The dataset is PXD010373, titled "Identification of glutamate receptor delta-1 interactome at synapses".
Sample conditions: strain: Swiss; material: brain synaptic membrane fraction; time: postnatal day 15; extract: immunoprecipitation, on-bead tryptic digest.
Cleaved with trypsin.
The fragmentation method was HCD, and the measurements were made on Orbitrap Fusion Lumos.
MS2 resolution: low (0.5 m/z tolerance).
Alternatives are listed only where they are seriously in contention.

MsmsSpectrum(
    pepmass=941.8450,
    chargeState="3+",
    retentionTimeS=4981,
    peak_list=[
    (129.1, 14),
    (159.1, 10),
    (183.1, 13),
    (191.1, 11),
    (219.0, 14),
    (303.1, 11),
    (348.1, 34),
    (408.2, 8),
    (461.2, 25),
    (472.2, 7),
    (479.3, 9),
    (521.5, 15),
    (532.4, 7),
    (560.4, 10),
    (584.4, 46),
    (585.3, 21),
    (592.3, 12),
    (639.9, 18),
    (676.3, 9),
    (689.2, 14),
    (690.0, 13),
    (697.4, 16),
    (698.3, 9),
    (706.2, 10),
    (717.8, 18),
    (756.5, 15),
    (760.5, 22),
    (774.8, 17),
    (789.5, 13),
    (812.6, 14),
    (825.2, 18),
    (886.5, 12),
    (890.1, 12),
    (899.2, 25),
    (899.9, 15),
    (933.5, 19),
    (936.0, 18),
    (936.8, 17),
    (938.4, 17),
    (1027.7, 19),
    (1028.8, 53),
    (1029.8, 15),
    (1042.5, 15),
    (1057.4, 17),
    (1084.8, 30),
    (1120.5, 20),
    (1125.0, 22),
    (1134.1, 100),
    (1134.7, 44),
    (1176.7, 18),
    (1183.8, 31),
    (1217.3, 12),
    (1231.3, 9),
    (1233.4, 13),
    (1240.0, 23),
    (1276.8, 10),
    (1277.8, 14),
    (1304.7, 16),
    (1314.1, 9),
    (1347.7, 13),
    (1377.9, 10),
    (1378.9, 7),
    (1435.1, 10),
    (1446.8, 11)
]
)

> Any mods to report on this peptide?
No, there is none to report.

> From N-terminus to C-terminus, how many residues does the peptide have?
28 residues.

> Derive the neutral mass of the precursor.
That works out to 2822.513 Da: (m/z − 1.00728) × 3.

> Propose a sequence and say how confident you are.
AQAALHPAPLGPPGVGLTFSEDIPALQR, 0.98

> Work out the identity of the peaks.
mz,ion
1028.8,y9
584.4,y5
760.5,b8
585.3,y5 M+1
1027.7,b11
825.2,b18 2+
639.9,b14 2+
936.0,precursor-H2O 3+
774.8,b17 2+
697.4,y6
1029.8,y9 M+1
812.6,y7
592.3,b6
303.1,y2
1446.8,y13
1276.8,y11
1377.9,b15
698.3,y6 M+1
1378.9,b15 M+1

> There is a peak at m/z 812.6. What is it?
The peak at m/z 812.6 belongs to y7, i.e. the last 7 residues (DIPALQR), charge 1+.

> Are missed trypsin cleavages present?
Missed sites: 0.

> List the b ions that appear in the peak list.
b6, b8, b11, b14, b15, b17 and b18.